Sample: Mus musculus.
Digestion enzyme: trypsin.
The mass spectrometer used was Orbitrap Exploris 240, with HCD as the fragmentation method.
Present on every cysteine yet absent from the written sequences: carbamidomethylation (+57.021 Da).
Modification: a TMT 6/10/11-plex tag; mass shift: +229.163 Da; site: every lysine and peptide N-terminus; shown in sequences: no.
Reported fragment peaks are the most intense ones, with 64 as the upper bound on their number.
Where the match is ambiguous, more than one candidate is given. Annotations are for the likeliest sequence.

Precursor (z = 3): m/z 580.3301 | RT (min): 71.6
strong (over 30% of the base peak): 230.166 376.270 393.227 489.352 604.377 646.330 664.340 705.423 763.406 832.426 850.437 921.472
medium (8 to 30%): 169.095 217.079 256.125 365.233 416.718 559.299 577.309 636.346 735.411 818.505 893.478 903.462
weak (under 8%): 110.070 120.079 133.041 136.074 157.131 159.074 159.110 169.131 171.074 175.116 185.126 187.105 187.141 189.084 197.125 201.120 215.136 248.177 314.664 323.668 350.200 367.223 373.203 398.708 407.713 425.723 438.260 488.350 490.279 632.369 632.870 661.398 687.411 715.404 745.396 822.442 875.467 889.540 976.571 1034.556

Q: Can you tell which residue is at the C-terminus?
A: K, that is, lysine.

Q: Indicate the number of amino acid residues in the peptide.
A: A total of 12 residues.

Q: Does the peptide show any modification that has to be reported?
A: No.

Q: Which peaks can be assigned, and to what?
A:
376.270,y1 +K
489.352,y2 +I
604.377,y3 +D
705.423,y4 +T
818.505,y5 +I
889.540,y6 +A
976.571,y7 +S
393.227,b1 +Y
490.279,b2 +P
577.309,b3 +S
664.340,b4 +S
763.406,b5 +V
850.437,b6 +S
921.472,b7 +A
1034.556,b8 +I
687.411,y4-H2O
559.299,b3-H2O
646.330,b4-H2O
745.396,b5-H2O
832.426,b6-H2O
903.462,b7-H2O
365.233,a1
636.346,a4
735.411,a5
822.442,a6
893.478,a7
157.131,int(AI-CO)
159.074,int(SA)
159.110,int(SV-CO)
169.095,int(SV-H2O)
185.126,int(AI)
187.105,int(SV)
187.141,int(IT-CO)
189.084,int(TD-CO)
197.125,int(IT-H2O)
215.136,int(IT)
217.079,int(TD)
373.203,int(SAIT)
136.074,imm Y
230.166,whole tag

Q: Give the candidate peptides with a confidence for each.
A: {"YPSSVSAITDIK": "firm, 99%"}

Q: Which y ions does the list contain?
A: y1, y2, y3, y4, y5, y6 and y7.

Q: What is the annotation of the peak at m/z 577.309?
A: m/z 577.309 = b3; the first 3 residues (YPS), charge 1+.

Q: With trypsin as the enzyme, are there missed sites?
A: Missed sites: 0.